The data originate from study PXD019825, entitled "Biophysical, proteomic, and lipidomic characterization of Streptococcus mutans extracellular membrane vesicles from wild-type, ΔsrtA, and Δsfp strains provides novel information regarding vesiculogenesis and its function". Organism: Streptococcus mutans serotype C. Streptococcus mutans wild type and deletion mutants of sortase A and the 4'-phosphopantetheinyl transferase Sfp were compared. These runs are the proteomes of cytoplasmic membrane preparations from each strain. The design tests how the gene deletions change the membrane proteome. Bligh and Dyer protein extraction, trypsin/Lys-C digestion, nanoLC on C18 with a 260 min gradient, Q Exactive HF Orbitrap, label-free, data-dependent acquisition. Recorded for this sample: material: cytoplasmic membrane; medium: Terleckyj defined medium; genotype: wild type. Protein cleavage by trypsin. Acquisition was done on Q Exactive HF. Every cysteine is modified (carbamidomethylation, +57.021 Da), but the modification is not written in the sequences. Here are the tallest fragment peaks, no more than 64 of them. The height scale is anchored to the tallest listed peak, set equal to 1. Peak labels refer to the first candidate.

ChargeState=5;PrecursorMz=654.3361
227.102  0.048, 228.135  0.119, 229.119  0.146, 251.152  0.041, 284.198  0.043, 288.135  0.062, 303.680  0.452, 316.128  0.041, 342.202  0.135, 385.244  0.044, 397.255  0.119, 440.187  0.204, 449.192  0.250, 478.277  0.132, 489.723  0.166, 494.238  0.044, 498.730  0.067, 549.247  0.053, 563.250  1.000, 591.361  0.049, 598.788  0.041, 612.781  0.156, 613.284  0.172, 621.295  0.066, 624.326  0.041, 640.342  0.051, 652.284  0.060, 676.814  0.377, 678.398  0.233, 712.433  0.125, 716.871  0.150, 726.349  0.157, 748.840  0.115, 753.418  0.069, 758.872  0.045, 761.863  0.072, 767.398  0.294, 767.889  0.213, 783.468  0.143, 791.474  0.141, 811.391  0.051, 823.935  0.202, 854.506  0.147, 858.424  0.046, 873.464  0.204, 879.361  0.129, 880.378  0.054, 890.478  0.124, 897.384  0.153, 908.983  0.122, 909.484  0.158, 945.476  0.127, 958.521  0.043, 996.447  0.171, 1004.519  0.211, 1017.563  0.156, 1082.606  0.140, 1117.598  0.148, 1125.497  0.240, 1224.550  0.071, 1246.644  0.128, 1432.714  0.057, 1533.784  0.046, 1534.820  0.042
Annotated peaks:
y3: 397.255
y5: 640.342
y6: 753.418
y7: 890.478
y8: 1004.519
y9: 1117.598
y10: 1246.644
y11: 1432.714
y11^2: 716.871
y12: 1533.784
y12^2: 767.398
y13^2: 823.935
y14^2: 873.464
y15^2: 908.983
y16^2: 958.521
b6: 652.284
b9: 897.384
b9^2: 449.192
b10: 996.447
b10^2: 498.730
b11: 1125.497
b11^2: 563.250
b12: 1224.550
b12^2: 612.781
b13^2: 676.814
b14^2: 726.349
b15^2: 761.863
b16^2: 811.391
y12-17^2: 758.872
b9-18: 879.361
b9-18^2: 440.187
b10-18^2: 489.723
internal VQ: 228.135
internal VE: 229.119
internal HL: 251.152
internal AVL: 284.198
internal TW: 288.135
internal WE: 316.128
internal AVLT: 385.244
internal INHL: 478.277
internal EINH: 494.238
b12^2 isotope: 613.284
y15^2 isotope: 909.484
Plausible peptides:
1. ARHDGDTGSVEVQVAVLTWEINHLNEHIK [secure, 99%]
Modifications: none
Precursor mass error: +0.3 ppm
Bond coverage: 18 of 28
Protein match: Small ribosomal subunit protein uS15 (rpsO, Q8DWB3)
Position in protein: 16-44
Cleavage: one end was not made by the enzyme
Residues whose order the peaks leave open: A1-D6, T7-S9, N25-E26, H27-K29